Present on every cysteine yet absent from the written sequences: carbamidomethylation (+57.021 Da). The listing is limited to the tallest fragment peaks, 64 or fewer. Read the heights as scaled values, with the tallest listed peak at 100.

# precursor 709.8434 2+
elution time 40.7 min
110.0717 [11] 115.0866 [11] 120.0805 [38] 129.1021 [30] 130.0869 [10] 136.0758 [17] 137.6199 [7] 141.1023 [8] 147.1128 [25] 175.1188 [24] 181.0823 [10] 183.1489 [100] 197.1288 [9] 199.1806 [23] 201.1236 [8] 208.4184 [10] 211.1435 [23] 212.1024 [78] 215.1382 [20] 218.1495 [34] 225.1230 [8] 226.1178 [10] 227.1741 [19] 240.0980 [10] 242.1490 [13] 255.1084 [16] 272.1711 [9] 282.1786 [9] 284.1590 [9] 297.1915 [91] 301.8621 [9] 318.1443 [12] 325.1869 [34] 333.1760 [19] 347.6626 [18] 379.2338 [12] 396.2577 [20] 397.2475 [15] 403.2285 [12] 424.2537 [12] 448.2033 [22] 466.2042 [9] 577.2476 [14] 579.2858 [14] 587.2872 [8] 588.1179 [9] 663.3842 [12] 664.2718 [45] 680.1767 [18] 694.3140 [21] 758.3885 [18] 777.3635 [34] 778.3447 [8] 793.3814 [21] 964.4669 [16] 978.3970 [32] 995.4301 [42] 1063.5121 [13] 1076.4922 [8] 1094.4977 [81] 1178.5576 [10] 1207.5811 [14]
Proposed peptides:
* GGPIVW[Dioxidation]LSEDDAK | very likely
PTMs: dioxidation on W6; Calculated mass: 1417.6725 Da; Matched intensity: 49%; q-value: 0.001; Measured neutral mass: 1417.672 Da
Interpreted peaks: 147.1128: y1 | 218.1495: y2 | 333.1760: y3 | 448.2033: y4 | 577.2476: y5 | 664.2718: y6 | 777.3635: y7 | 995.4301: y8 | 1094.4977: y9 | 1207.5811: y10 | 212.1024: b3 | 325.1869: b4 | 424.2537: b5 | 129.1021: y1-H2O | 130.0869: y1-NH3 | 201.1236: y2-NH3 | 978.3970: y8-NH3 | 1076.4922: y9-H2O | 297.1915: a4 | 396.2577: a5

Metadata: The peptides result from digestion with trypsin. Recorded with HCD fragmentation (instrument: Q Exactive).